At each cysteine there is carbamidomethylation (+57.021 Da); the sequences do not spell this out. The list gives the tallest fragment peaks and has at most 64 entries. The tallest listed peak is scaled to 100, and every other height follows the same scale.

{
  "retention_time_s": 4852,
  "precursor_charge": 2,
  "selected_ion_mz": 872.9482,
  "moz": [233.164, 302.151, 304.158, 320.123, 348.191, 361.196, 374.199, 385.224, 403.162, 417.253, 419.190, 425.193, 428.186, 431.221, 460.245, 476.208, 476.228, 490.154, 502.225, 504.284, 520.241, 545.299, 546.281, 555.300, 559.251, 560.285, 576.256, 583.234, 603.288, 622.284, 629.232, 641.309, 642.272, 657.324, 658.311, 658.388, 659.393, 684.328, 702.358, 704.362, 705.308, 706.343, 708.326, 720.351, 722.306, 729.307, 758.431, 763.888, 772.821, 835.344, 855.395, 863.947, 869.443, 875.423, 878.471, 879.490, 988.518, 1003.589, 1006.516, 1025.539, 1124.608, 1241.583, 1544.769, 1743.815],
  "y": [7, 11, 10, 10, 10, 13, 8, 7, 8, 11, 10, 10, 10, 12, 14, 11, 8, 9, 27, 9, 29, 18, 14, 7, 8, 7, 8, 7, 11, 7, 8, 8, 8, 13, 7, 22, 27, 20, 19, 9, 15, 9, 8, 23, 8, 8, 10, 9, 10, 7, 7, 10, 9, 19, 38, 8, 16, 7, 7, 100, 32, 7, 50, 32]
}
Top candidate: TVFGDTVFGYLQEIR (99%)
Mods: none
Molecular formula: C81H121N19O24
Monoisotopic mass: 1743.8832 Da
Intensity explained: 43%
Backbone bonds with an ion: 8 of 14
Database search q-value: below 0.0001
From protein: Transcriptional regulator, AraC family (SAMN05444388_104269, A0A1M5MRK7)
Taxon: Flavobacterium johnsoniae
Residues whose order the peaks leave open: T1-V2, G4-D5, G9-Y10, Q12-R15
Assignments: 320.12 internal FGD, 348.19 b(3), 419.19 internal VFGD, 431.22 y(7)-NH3++, 502.23 b(5)-H2O, 520.24 b(5), 545.30 y(4), 658.39 y(5), 720.35 b(7), 763.89 y(13)-H2O++, 863.95 parent-H2O++, 878.47 y(7), 1025.54 y(8), 1124.61 y(9), 1544.77 y(13)

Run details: The material is from Flavobacterium johnsoniae. Outer membrane or OMV proteins digested by FASP with trypsin; nanoLC (C18 Aurora 25 cm, 60 min gradient) on timsTOF Pro with DDA-PASEF. Sample conditions: medium: CYE medium. The peptides result from digestion with trypsin. Note that the instrument was timsTOF Pro.